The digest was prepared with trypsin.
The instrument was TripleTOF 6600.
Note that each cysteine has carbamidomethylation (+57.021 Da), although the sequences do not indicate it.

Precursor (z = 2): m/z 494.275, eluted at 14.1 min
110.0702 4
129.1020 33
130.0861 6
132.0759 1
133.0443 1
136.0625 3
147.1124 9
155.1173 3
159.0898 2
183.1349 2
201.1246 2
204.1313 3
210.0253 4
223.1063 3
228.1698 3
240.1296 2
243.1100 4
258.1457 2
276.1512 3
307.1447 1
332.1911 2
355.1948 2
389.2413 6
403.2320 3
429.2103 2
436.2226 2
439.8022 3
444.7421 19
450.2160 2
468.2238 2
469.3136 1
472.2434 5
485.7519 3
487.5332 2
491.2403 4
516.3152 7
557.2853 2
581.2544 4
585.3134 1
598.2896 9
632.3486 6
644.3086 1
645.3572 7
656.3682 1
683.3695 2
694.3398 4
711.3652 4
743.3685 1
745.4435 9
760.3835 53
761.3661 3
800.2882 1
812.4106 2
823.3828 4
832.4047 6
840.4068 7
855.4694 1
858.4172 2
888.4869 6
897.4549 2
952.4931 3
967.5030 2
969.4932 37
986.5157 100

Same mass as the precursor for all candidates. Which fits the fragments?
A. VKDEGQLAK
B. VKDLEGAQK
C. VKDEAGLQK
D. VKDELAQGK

D (VKDELAQGK). Matched b and y ions stand at 8 for A, 8 for B, 8 for C and 13 for D.

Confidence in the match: 0.99
Interpreted peaks: 147.1124 y1; 204.1313 y2; 332.1911 y3; 403.2320 y4; 516.3152 y5; 645.3572 y6; 760.3835 y7; 888.4869 y8; 444.7421 y8^2+; 228.1698 b2; 472.2434 b4; 585.3134 b5; 656.3682 b6; 129.1020 y1-18; 130.0861 y1-17; 743.3685 y7-17; 436.2226 y8-17^2+